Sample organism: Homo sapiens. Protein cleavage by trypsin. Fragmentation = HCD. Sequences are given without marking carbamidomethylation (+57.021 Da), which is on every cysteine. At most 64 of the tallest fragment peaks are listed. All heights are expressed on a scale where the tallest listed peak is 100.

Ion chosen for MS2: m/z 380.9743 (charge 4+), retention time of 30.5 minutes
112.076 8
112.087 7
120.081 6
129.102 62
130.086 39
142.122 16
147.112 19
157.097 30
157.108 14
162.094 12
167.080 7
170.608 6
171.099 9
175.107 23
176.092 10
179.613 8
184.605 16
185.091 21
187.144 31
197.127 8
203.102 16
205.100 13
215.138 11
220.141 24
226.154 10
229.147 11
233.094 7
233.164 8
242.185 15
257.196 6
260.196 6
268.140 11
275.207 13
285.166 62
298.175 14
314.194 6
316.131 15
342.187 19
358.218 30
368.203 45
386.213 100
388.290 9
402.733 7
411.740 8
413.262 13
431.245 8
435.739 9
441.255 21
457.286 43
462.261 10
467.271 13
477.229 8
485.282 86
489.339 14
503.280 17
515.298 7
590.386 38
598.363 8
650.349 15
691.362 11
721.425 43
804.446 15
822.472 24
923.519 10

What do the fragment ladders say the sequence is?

The precursor, m/z 380.9743 with charge state 4+, has neutral mass 1519.868 Da.

For the y series, read from the C-terminus and start from water plus a proton (19.018):
y1 147.112: +128.094 = K
y2 275.207: +128.095 = K
y3 388.290: +113.083 = L/I
y4 489.339: +101.049 = T
y5 590.386: +101.047 = T
y6 721.425: +131.039 = M
y7 822.472: +101.047 = T
y8 923.519: +101.047 = T
Subtract the last y ion from the whole peptide (MH+): 597.36 = a gap (residues unknown)

b series read N-terminus first; origin at a proton (1.007):
b2 285.166: +284.159 = a gap consistent with Q + R
b3 386.213: +101.047 = T
b4 485.282: +99.069 = V
b5 598.363: +113.081 = L/I

Result: [284.159]TVLTTMTTLKK, incomplete where a mass is shown. L stands for leucine or isoleucine, which have the same mass.

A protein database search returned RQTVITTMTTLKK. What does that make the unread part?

Gap 284.159 -> RQ (284.160)
Calculated mass 1519.876 Da; observed 1519.868 Da.

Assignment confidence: 99%
Peak identities:
147.112 y1
275.207 y2
388.290 y3
489.339 y4
590.386 y5
721.425 y6
822.472 y7
411.740 y7++
923.519 y8
462.261 y8++
285.166 b2
386.213 b3
485.282 b4
598.363 b5
129.102 y1-H2O
130.086 y1-NH3
257.196 y2-H2O
402.733 y7-H2O++
268.140 b2-NH3
368.203 b3-H2O
184.605 b3-H2O++
467.271 b4-H2O
358.218 a3
457.286 a4
175.107 int. TT-CO
185.091 int. TT-H2O
187.144 int. IT-CO
197.127 int. IT-H2O
203.102 int. TT
205.100 int. TM-CO
215.138 int. IT
233.094 int. TM
242.185 int. LK
112.087 R-NH3 immonium